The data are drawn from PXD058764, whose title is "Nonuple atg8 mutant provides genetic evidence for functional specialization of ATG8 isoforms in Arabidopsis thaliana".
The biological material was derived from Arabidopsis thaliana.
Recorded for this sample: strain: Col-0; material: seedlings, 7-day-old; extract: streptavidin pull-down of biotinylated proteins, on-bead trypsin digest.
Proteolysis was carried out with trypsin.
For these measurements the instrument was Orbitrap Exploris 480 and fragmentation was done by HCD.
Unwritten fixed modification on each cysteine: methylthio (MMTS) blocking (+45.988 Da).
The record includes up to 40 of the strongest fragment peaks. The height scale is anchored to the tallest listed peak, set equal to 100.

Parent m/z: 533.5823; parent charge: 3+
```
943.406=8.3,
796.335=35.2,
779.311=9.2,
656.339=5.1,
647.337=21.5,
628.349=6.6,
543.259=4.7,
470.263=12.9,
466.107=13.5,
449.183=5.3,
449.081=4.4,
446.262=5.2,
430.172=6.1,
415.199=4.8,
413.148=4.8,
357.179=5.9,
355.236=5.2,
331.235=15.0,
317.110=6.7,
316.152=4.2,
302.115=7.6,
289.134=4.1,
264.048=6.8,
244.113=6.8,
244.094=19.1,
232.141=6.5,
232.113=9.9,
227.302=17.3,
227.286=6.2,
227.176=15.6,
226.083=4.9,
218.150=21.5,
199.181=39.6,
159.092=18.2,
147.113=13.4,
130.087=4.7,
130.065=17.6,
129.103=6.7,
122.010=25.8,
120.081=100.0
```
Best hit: LIQDWFCNSDIAK
Confidence: 0.99
Runners-up: none
Modified residues: only the fixed ones
Chemical formula: C71H107N17O21S2
Bond coverage: 10 of 12
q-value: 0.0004
Measured neutral mass: 1597.725 Da
What each peak is:
mz,ion
120.081,imm F
199.181,a2
796.335,y7
647.337,y6
218.150,y2
244.094,int QD
159.092,imm W
227.176,b2
331.235,y3
466.107,int CNSD
147.113,y1
470.263,b4
779.311,y7-NH3
943.406,y8
302.115,int DW
264.048,int CN
317.110,int NSD
129.103,y1-H2O
628.349,a5
430.172,int QDW
357.179,int IQD
449.183,int DWF
355.236,b3
446.262,y4
656.339,b5
130.087,y1-NH3
543.259,int IQDW
316.152,int SDI